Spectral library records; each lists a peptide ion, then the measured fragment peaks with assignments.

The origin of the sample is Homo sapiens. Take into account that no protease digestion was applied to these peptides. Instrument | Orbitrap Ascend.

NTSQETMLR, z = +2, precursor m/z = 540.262
110.072 58
115.087 56
136.076 109
143.082 103
167.082 49
171.077 65
175.119 124 y1
177.088 56
182.081 113
183.114 45
198.077 46
201.124 96
212.104 77
216.098 230 b2
229.094 57
254.162 43
272.173 84
283.141 49
293.114 47
313.152 108
328.163 49
335.698 145
375.198 179
377.218 114
380.197 55 y6-H2O 2+
385.225 53
390.211 86
393.117 45
397.136 61
419.245 43 y3
489.280 98
491.281 146
492.232 47
509.252 60
520.292 205 y4
522.318 48
531.259 84 p-H2O 2+
573.334 198
602.368 58
624.351 50
649.334 318 y5
657.370 45
670.388 510
699.419 171
744.405 64
752.453 161
753.430 107
760.375 53
768.440 152
777.392 337 y6
824.467 444
830.440 48
839.480 814
846.419 50 y7-H2O
847.402 49 y7-NH3
851.431 50
851.527 62
864.425 999 y7
903.475 179
964.527 216
975.465 271
982.538 709
1044.496 99
1062.510 264
Conf.: high, 99%

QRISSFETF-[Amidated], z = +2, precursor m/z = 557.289
120.081 441 immonium F
129.102 51
136.076 127
165.055 89
166.086 355
182.081 146
185.093 26
186.124 71
201.087 27
201.124 99 int IS
213.087 35 int ET-H2O
214.119 50
221.129 32
223.108 38
231.098 27 int ET
247.108 37
249.123 71 int FE-CO
267.134 357
269.107 81
277.119 30 int FE
285.168 27 b2
293.113 102
337.193 31
341.698 27
346.198 56
360.156 59 int FET-H2O
378.167 28 int FET
382.191 58
415.713 28 b7-H2O 2+
424.717 58 b7 2+
466.236 48 b8-H2O 2+
475.242 52 b8 2+
485.282 54 b4
525.773 28
529.309 77
539.770 54
540.259 55
548.775 184 p-NH3 2+
554.307 37 b5-H2O
555.289 29 b5-NH3
572.315 111 b5
682.389 157
689.372 27
691.390 118 a6
701.375 31 b6-H2O
702.358 40 b6-NH3
719.384 302 b6
731.418 75
802.460 67
820.433 190 a7
829.459 52
830.409 49 b7-H2O
831.397 67 b7-NH3
848.427 999 b7
884.461 27
900.495 139
903.480 39
905.451 65
921.477 83 a8
931.468 150 b8-H2O
947.390 27
949.475 333 b8
1149.574 32
1235.658 29
Conf.: high, 99%